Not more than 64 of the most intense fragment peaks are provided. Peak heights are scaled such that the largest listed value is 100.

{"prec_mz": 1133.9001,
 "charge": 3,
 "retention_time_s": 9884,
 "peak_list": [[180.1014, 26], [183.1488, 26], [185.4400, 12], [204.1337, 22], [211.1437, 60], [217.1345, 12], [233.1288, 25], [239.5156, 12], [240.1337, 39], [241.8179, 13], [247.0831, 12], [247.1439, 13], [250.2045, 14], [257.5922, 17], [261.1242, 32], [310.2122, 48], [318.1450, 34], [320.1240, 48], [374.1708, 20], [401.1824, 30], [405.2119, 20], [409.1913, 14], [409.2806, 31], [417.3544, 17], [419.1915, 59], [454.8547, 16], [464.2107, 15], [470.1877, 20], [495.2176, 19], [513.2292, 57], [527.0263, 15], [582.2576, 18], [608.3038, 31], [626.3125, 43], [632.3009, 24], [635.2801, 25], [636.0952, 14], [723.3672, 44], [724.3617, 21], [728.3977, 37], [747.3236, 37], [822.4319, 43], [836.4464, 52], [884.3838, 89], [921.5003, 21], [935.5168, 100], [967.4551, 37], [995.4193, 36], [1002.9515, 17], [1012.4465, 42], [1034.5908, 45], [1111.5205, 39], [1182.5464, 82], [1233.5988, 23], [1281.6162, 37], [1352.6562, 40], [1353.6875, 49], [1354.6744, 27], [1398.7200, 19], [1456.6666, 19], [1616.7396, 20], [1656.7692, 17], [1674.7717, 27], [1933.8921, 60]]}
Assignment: IPAAGSEPLVVFGDIPYGTYAVAVQHDENANGK
Assignment confidence: 99%
Calculated mass: 3398.6783 Da
Error: +0.1 ppm
Explained intensity: 73%
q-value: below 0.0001
Organism: Chlorobaculum tepidum
Order not fixed by the main ion series: I1-P2, A3-E7, F12-D14, P16-G18, T19-Y20, E28-N31, G32-K33
Labelled peaks: [(204.1337, "y2"), (632.3009, "y6"), (747.3236, "y7"), (374.1708, "y7^2"), (884.3838, "y8"), (1012.4465, "y9"), (1111.5205, "y10"), (1182.5464, "y11"), (1281.6162, "y12"), (1352.6562, "y13"), (1616.7396, "y15"), (1933.8921, "y18"), (967.4551, "y18^2"), (211.1437, "b2"), (626.3125, "b7"), (723.3672, "b8"), (836.4464, "b9"), (935.5168, "b10"), (1034.5908, "b11"), (1353.6875, "b14"), (995.4193, "y9-17"), (1656.7692, "y16-17"), (608.3038, "b7-18"), (183.1488, "a2"), (233.1288, "int PY-28"), (240.1337, "int PAA"), (247.1439, "int VF"), (261.1242, "int PY"), (310.2122, "int PLV"), (318.1450, "int PYG"), (320.1240, "int FGD"), (405.2119, "int YAVA"), (409.2806, "int PLVV"), (419.1915, "int VFGD"), (513.2292, "int PAAGSE"), (582.2576, "int PYGTY")]

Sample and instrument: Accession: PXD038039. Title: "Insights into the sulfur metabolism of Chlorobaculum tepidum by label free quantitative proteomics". organism=Chlorobaculum tepidum TLS. Conditions of this sample: material: whole cell lysate; time: 20 hours post incubation. Digestion was done with trypsin. For these spectra the fragmentation method was HCD.